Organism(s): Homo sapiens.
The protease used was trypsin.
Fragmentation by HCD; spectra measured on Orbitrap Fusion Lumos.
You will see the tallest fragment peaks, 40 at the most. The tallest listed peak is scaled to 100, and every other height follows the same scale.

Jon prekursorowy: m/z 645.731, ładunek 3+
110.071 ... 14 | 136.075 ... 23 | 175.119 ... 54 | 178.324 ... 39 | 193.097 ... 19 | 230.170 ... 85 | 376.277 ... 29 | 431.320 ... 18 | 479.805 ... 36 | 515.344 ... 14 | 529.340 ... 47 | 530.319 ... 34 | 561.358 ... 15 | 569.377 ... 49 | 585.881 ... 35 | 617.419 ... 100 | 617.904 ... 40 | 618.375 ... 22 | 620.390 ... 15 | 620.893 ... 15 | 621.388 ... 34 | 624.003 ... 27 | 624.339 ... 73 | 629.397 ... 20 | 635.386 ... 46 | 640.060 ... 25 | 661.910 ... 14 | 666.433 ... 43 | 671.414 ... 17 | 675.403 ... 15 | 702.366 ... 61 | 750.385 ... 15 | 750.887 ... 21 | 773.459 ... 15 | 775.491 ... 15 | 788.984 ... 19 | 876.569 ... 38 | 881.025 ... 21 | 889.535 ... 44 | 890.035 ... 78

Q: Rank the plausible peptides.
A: NDK[+229.1629]DK[+229.1629]PLPPLLAR
Certainty: confident, 99%
Alternative assignments: none

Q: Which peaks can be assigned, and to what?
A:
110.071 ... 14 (none) | 136.075 ... 23 (none) | 175.119 ... 54 (y1) | 178.324 ... 39 (none) | 193.097 ... 19 (none) | 230.170 ... 85 (tag ion) | 376.277 ... 29 (none) | 431.320 ... 18 (none) | 479.805 ... 36 (none) | 515.344 ... 14 (none) | 529.340 ... 47 (none) | 530.319 ... 34 (b5(2+)) | 561.358 ... 15 (none) | 569.377 ... 49 (y5) | 585.881 ... 35 (none) | 617.419 ... 100 (y9(2+)) | 617.904 ... 40 (none) | 618.375 ... 22 (none) | 620.390 ... 15 (none) | 620.893 ... 15 (none) | 621.388 ... 34 (none) | 624.003 ... 27 (none) | 624.339 ... 73 (none) | 629.397 ... 20 (none) | 635.386 ... 46 (b7(2+)) | 640.060 ... 25 (precursor-NH3(3+)) | 661.910 ... 14 (none) | 666.433 ... 43 (y6) | 671.414 ... 17 (none) | 675.403 ... 15 (b8-NH3(2+)) | 702.366 ... 61 (b4) | 750.385 ... 15 (none) | 750.887 ... 21 (none) | 773.459 ... 15 (none) | 775.491 ... 15 (none) | 788.984 ... 19 (b10(2+)) | 876.569 ... 38 (y8) | 881.025 ... 21 (b12(2+)) | 889.535 ... 44 (none) | 890.035 ... 78 (none)

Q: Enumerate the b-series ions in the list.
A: b4, b5, b7, b10 and b12.